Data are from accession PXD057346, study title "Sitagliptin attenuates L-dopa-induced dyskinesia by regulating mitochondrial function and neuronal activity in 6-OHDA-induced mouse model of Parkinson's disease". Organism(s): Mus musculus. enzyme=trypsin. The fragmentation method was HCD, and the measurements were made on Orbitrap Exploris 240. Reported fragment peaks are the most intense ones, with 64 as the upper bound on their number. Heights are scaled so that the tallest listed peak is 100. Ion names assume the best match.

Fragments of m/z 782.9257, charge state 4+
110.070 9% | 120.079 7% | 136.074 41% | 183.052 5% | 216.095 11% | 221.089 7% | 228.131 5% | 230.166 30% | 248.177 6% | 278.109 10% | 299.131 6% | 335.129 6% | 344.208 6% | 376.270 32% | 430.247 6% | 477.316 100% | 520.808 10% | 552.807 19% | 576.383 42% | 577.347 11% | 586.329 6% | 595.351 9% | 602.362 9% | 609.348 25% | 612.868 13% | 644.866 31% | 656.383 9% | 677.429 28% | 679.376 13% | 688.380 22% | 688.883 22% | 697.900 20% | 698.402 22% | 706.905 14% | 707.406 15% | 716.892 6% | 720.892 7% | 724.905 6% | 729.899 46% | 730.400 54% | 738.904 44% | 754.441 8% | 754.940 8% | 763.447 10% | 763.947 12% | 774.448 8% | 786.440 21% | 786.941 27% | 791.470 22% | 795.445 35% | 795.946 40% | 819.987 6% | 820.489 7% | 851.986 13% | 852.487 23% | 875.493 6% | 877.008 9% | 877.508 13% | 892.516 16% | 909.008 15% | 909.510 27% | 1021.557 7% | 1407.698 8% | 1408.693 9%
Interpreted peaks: 376.270 y(1) +K(+229.16), 477.316 y(2) +T, 576.383 y(3) +V, 677.429 y(4) +T, 791.470 y(5) +N, 892.516 y(6) +T, 1021.557 y(7) +E, 552.807 b(5)++, 609.348 b(6)++ +I, 644.866 b(7)++ +A, 688.380 b(8)++ +S, 738.904 b(9)++ +T, 795.445 b(10)++ +L, 851.986 b(11)++ +L, 909.008 b(12)++ +N, 774.448 y(5)-NH3, 875.493 y(6)-NH3, 1408.693 y(11)-H2O, 679.376 b(8)-H2O++, 729.899 b(9)-H2O++, 786.440 b(10)-H2O++, 216.095 TN internal, 221.089 YG internal, 228.131 LN internal, 278.109 NY internal, 335.129 NYG internal, 136.074 Imm-Y, 230.166 tag ion, 688.883 b(8)++ isotope, 730.400 b(9)-H2O++ isotope, 786.941 b(10)-H2O++ isotope, 795.946 b(10)++ isotope, 852.487 b(11)++ isotope, 909.510 b(12)++ isotope
Interpretation: (+229.16)-K(+229.16)NQM(+15.99)QIASTLLNYGAETNTVTK(+229.16) (confidence 99%)
PTMs: a TMT 6/10/11-plex tag on the N-terminus, a TMT 6/10/11-plex tag on K1, oxidation on M4 and a TMT 6/10/11-plex tag on K22
Calculated mass: 3127.7156 Da
Precursor mass error: -13.4 ppm
Explained intensity: 75%
Cleavages seen: 15 of 21
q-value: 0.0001
Source protein: Ankyrin-2 (Ank2, Q8C8R3)
Organism: Mus musculus
Order not fixed by the main ion series: K1-Q5, Y13-A15